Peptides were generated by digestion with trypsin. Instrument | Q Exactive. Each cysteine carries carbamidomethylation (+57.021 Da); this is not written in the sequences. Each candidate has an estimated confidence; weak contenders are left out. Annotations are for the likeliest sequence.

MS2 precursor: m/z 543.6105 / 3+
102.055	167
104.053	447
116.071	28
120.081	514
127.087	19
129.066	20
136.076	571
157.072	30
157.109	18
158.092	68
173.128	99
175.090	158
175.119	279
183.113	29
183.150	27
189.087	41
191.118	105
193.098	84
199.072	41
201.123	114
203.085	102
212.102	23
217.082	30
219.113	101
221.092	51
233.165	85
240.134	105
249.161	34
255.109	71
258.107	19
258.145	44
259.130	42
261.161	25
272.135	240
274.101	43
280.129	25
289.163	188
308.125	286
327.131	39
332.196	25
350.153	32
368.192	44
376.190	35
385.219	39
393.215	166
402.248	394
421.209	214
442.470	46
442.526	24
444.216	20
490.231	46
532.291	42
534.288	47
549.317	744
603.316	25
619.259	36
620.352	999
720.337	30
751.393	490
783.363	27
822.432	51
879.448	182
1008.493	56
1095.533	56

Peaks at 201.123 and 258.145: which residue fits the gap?
Measured gap 57.022 versus residue mass 57.021: a match to glycine (G).

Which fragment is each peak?
620.352 y5 | 549.317 y4 | 136.076 immonium Y | 120.081 immonium F | 751.393 y6 | 104.053 immonium M | 402.248 y3 | 308.125 internal-SGY | 175.119 y1 | 272.135 y2-NH3 | 421.209 b4 | 289.163 y2 | 879.448 y8 | 102.055 immonium E | 393.215 a4 | 175.090 internal-AM-CO | 201.123 b2 | 191.118 internal-AF-CO | 240.134 b3-H2O | 203.085 internal-AM | 219.113 internal-AF | 173.128 a2 | 233.165 internal-FL-CO | 193.098 internal-GY-CO | 158.092 y1-NH3 | 1095.533 y10 | 1008.493 y9 | 822.432 y7 | 221.092 internal-GY | 534.288 b5 | 258.145 b3 | 274.101 internal-SEG | 532.291 y4-NH3 | 199.072 internal-SE-H2O | 189.087 internal-SE-CO | 385.219 y3-NH3 | 350.153 internal-MAF | 217.082 internal-SE | 183.113 b2-H2O | 261.161 internal-FL | 332.196 internal-AFL | 603.316 b6-H2O | 129.066 internal-GA | 258.107 internal-EGA | 157.109 y1-H2O

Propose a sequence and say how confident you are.
* ISGYISEGAMAFLNR, probability 99%

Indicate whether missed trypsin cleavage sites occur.
Zero missed sites.

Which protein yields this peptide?
Putative K(+)-stimulated pyrophosphate-energized sodium pump (hppA, A0AA87NN75, Treponema medium), residues 44 to 58.

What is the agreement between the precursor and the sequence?
The error is +4.2 ppm, given a calculated m/z of 543.6082.

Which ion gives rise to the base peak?
The ion observed at m/z 620.352 is y5. It represents the last 5 residues (AFLNR), charge 1+.